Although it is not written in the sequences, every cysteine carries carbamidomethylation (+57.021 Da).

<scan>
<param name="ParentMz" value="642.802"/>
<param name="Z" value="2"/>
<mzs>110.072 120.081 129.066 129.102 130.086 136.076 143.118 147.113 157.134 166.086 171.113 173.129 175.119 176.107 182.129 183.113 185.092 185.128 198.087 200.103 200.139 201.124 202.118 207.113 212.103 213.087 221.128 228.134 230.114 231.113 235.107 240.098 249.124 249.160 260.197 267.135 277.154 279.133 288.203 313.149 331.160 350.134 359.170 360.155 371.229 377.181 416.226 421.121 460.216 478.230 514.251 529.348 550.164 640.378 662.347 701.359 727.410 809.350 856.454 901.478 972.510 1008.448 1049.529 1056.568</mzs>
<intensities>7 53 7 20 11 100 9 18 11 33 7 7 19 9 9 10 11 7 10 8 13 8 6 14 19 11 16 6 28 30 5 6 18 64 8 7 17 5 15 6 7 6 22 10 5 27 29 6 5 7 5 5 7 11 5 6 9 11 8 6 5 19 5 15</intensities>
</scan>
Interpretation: YIAQCMEEIK, probability 90%
Chemical formula: C55H89N13O18S2; Theoretical neutral mass: 1283.5890 Da; Intensity explained: 31%; Cleavages seen: 4 of 9; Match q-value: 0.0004; Neutral mass: 1283.589 Da; Order not shown by the fragments: Y1-I2, A3-Q4, C5-E8
Assignments: [(147.113, "y1 +K"), (260.197, "y2 +I"), (809.350, "y6"), (1008.448, "y8 +AQ"), (277.154, "b2 +YI"), (129.102, "y1-18"), (130.086, "y1-17"), (371.229, "y3-18"), (249.160, "a2"), (421.121, "internal CME"), (550.164, "internal CMEE"), (136.076, "immonium Y")]

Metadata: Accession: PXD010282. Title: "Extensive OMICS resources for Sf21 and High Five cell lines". Species listed for the study: Spodoptera frugiperda and Trichoplusia ni. Sample details: strain: Sf21; material: cells; extract: tryptic peptides, high pH reversed-phase prefractionated; method: MaxQuant Andromeda peak list, HCD FTMS. Proteins were subjected to digestion with trypsin. Multiply charged fragments may be listed at their singly charged m/z, since the data were charge-deconvoluted.